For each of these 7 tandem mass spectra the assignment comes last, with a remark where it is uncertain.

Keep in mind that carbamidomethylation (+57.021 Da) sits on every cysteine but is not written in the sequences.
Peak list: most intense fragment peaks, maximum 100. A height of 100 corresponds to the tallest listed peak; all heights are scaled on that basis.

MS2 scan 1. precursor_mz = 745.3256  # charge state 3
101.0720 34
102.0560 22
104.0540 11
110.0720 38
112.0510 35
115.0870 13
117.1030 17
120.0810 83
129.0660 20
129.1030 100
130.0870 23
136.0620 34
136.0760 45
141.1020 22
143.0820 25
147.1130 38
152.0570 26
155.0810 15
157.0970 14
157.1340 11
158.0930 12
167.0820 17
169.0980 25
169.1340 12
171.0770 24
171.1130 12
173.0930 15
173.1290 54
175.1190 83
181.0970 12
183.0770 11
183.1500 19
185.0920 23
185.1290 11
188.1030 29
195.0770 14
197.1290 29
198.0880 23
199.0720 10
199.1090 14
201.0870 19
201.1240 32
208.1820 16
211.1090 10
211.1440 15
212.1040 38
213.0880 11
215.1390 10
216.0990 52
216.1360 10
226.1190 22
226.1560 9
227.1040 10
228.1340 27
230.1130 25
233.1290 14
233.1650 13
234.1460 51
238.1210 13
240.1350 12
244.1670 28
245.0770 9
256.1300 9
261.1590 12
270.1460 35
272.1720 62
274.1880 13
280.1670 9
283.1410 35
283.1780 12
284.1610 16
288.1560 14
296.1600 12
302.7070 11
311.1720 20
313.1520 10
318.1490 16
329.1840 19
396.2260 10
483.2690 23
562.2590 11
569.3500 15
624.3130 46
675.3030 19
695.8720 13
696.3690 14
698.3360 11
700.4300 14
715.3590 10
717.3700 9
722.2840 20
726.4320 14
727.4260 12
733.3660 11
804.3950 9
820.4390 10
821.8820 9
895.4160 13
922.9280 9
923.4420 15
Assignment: PNAIMPYPES(ph)NDEHVGEVR
Conf.: tentative, 45%
Assigned peaks:
Imm-E: 102.0560
Imm-M: 104.0540
Imm-H: 110.0720
Imm-Y: 136.0760
y1-17: 158.0930
y1: 175.1190
b2-17: 195.0770
b2: 212.1040
y2: 274.1880
y5(2+): 280.1670
b3: 283.1410
b4: 396.2260
y10-98(2+): 562.2590
b6: 624.3130
y12-98(2+): 675.3030

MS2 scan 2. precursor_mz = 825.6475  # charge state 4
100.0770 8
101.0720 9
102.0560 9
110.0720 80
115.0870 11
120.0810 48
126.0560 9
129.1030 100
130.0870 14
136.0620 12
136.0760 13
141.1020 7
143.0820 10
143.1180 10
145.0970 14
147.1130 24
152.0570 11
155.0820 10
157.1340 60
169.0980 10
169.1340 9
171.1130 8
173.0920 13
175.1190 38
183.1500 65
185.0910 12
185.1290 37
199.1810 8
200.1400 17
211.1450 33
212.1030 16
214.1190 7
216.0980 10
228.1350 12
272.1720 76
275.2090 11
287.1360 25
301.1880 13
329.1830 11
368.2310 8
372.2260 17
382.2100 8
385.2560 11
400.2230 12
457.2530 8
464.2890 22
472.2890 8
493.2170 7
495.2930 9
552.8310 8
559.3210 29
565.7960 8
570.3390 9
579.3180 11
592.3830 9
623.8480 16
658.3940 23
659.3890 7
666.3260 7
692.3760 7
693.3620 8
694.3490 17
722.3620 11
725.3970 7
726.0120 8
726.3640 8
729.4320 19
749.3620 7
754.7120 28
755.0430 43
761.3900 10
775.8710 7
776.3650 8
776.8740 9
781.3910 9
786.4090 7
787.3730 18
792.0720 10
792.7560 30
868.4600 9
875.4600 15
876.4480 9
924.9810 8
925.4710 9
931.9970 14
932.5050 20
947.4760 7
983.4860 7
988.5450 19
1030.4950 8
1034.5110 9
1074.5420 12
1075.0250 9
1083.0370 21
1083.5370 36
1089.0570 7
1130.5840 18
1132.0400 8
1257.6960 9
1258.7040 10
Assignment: ALAS(ph)PTSSRPSPSDFMHHTASPNLAVSSPLR via the M+1 peak
Conf.: doubtful, 35%
Alternative assignments: ALASPTSSRPS(ph)PSDFMHHTASPNLAVSSPLR via the M+1 peak [doubtful, 30%]; ALASPTSS(ph)RPSPSDFMHHTASPNLAVSSPLR via the M+1 peak [doubtful, 5%]; ALASPTS(ph)SRPSPSDFMHHTASPNLAVSSPLR via the M+1 peak [doubtful, 5%]
Same sequence; the site is what is uncertain.
Assigned peaks (first sequence):
Imm-H: 110.0720
Imm-F: 120.0810
a2: 157.1340
y1: 175.1190
b2: 185.1290
y4-17(2+): 228.1350
y3-17: 368.2310
y3: 385.2560
y4: 472.2890
int PNLAV: 495.2930
y5: 559.3210
y6: 658.3940
y14(2+): 725.3970
y7: 729.4320

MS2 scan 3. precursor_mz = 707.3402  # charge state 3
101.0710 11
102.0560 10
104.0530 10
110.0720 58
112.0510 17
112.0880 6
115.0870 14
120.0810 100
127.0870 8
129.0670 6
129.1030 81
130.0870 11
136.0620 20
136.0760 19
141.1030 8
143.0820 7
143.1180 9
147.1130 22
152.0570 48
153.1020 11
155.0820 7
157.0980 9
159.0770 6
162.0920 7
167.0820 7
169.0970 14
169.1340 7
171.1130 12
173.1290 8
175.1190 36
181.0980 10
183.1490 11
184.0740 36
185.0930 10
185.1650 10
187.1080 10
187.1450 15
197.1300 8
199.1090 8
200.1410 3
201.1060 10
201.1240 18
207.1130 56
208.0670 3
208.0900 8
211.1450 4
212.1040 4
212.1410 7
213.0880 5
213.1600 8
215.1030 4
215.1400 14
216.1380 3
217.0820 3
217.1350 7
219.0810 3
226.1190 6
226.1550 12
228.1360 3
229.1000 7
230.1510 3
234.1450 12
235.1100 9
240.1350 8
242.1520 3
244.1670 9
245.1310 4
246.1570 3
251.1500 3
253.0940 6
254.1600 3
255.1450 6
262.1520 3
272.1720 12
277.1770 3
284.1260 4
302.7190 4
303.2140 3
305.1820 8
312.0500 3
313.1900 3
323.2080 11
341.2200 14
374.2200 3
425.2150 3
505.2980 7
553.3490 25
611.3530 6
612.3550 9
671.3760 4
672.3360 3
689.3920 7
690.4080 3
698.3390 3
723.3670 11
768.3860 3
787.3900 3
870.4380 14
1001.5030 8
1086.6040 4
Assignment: SFPPKSPLS(ph)PMFSMSLASK via the M+1 peak
Conf.: doubtful, 25%
Alternative assignments: SFPPKS(ph)PLSPMFSMSLASK via the M+1 peak [doubtful, 10%]
Same sequence; the site is what is uncertain.
Assigned peaks (first sequence):
Imm-M: 104.0530
Imm-F: 120.0810
y1-18: 129.1030
y1-17: 130.0870
y1: 147.1130
y4-17(2+): 201.1240
a2: 207.1130
y2: 234.1450
b2: 235.1100
y3: 305.1820
int PPK: 323.2080
y5: 505.2980
y7: 723.3670
y8: 870.4380

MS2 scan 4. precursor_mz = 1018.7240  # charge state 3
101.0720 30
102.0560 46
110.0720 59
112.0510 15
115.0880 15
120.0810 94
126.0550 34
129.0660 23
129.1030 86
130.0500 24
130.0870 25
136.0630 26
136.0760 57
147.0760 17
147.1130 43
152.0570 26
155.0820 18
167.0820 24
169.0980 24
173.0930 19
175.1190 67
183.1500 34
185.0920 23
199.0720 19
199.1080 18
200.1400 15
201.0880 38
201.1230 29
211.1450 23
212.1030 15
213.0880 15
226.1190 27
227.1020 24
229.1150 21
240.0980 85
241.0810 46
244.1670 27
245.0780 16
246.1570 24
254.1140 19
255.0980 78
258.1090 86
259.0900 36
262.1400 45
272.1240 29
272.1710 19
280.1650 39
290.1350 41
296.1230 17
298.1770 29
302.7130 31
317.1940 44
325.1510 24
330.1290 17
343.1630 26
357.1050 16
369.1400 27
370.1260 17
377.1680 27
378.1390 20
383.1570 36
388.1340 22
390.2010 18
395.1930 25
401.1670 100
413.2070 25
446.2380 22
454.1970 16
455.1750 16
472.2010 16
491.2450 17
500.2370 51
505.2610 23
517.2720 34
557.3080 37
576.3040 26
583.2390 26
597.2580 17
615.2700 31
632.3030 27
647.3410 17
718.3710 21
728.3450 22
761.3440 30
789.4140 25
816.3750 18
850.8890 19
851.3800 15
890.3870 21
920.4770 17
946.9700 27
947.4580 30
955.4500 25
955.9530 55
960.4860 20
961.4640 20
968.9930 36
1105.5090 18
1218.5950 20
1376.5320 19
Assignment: YDGPS(ph)DDDLS(ph)DEDLHIDEEAGLTGADK via the M+2 peak
Conf.: tentative, 60%
Assigned peaks:
Imm-E: 102.0560
Imm-H: 110.0720
y1-18: 129.1030
y1-17: 130.0870
Imm-Y: 136.0760
y1: 147.1130
y2: 262.1400
y4: 390.2010
y5: 491.2450
y11: 1105.5090
y12: 1218.5950

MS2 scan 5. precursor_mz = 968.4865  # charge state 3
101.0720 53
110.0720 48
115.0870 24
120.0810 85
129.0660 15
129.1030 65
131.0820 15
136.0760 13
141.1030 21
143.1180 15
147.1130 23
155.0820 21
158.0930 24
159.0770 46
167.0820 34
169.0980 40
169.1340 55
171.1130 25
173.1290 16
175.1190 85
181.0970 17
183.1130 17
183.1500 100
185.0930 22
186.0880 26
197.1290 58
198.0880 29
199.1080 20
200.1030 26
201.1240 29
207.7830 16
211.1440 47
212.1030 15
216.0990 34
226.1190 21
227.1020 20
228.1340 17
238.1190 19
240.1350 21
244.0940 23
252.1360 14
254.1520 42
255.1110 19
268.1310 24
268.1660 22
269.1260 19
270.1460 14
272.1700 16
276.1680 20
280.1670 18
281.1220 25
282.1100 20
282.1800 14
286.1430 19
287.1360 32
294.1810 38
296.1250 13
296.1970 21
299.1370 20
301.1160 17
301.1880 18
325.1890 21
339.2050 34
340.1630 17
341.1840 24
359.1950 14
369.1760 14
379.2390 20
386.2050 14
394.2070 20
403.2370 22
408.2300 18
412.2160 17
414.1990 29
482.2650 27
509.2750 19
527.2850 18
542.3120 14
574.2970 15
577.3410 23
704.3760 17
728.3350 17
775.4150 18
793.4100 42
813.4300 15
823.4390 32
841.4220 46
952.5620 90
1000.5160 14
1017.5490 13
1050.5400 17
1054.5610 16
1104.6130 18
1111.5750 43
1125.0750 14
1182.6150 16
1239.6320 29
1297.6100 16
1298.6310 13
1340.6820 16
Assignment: LGDQLLDSSAVAT(ph)PLTGAGGSSTFSLVTR via the M+2 peak
Conf.: doubtful, 30%
Alternative assignments: LGDQLLDS(ph)SAVATPLTGAGGSSTFSLVTR via the M+2 peak [doubtful, 30%]; LGDQLLDSS(ph)AVATPLTGAGGSSTFSLVTR via the M+2 peak [doubtful, 30%]
Same sequence; the site is what is uncertain.
Species: Neurospora crassa
Assigned peaks (first sequence):
Imm-Q: 101.0720
Imm-F: 120.0810
a2: 143.1180
y1-17: 158.0930
b2: 171.1130
y1: 175.1190
b3-18: 268.1310
y2: 276.1680
b3: 286.1430
a4: 386.2050
y7-18(2+): 403.2370
b4: 414.1990
b5-18: 509.2750
b5: 527.2850
y10: 1054.5610
y11: 1111.5750
y12: 1182.6150
y13: 1239.6320
y14: 1340.6820

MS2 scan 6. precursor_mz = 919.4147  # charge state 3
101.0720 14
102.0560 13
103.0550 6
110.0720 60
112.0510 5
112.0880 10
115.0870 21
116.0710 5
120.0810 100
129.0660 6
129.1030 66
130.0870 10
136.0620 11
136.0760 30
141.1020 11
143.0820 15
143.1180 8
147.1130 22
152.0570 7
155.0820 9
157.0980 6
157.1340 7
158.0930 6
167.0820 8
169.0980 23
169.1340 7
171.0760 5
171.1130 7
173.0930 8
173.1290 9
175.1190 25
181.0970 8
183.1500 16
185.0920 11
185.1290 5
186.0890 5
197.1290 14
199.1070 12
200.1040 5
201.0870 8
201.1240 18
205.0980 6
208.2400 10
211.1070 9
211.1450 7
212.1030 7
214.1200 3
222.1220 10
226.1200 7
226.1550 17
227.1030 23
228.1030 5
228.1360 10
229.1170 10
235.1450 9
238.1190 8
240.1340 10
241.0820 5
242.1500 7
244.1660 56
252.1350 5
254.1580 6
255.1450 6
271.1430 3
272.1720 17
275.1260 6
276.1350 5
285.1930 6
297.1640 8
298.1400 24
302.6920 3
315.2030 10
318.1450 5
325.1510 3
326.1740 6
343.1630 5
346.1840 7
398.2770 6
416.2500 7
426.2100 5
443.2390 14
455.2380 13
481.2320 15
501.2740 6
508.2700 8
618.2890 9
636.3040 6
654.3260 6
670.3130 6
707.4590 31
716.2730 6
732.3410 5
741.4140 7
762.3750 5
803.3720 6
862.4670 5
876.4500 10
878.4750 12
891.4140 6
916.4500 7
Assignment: KGVLLDDHHYFS(ph)EEEPEAYTAPK via the M+1 peak
Conf.: leaning, 80%
Alternative assignments: KGVLLDDHHY(ph)FSEEEPEAYTAPK via the M+1 peak [doubtful, 10%]
Same sequence; the site is what is uncertain.
Species: Neurospora crassa
Assigned peaks (first sequence):
Imm-E: 102.0560
Imm-H: 110.0720
Imm-F: 120.0810
y1-18: 129.1030
y1-17: 130.0870
Imm-Y: 136.0760
y1: 147.1130
b2-17: 169.0980
y2-18: 226.1550
y2: 244.1660
b3: 285.1930
int PEA: 298.1400
y3: 315.2030
b4: 398.2770
y4: 416.2500
b9(2+): 508.2700
b11-18(2+): 654.3260
b7: 741.4140
y7-17: 762.3750
y8: 876.4500
b8: 878.4750
b15-98(2+): 891.4140

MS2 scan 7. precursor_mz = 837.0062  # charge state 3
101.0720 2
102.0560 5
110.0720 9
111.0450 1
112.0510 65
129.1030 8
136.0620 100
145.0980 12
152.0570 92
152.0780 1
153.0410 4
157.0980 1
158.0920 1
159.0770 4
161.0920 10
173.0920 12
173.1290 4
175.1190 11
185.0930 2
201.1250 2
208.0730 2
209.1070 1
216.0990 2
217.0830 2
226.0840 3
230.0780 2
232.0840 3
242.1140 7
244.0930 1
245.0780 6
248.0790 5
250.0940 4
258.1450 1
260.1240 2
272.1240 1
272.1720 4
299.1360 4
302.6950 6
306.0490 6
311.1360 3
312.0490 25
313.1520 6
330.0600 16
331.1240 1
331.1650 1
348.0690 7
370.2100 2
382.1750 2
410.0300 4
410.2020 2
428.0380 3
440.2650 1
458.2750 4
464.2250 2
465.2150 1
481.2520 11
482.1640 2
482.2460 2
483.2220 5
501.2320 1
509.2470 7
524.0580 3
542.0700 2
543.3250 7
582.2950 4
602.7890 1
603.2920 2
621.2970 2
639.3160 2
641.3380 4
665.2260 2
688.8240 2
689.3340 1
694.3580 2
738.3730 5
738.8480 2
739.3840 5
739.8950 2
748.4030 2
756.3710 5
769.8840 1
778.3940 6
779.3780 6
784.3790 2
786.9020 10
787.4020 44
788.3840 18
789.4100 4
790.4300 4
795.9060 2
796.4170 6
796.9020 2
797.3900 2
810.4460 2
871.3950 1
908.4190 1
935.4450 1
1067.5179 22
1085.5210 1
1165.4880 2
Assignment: TASASTVGVTNGTTNDGSSS(ph)NGGDEAA via the M+1 peak
Conf.: doubtful, 15%
Alternative assignments: TASASTVGVTNGTTNDGSS(ph)SNGGDEAA via the M+1 peak [doubtful, 15%]; TASASTVGVTNGTTNDGS(ph)SSNGGDEAA via the M+1 peak [doubtful, 15%]
Same sequence; the site is what is uncertain.
Assigned peaks (first sequence):
Imm-E: 102.0560
a2: 145.0980
y2: 161.0920
b2: 173.0920
b3-18: 242.1140
b3: 260.1240
y3-18: 272.1240
b4-18: 313.1520
b4: 331.1650
b6-18: 501.2320

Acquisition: Species sampled: Neurospora crassa. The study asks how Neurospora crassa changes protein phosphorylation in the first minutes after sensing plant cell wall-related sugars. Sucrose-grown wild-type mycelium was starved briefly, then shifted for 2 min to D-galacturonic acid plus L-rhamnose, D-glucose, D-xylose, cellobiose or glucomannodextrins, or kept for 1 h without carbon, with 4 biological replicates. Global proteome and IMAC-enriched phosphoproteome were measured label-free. Digestion was done with trypsin. Acquired on Q Exactive.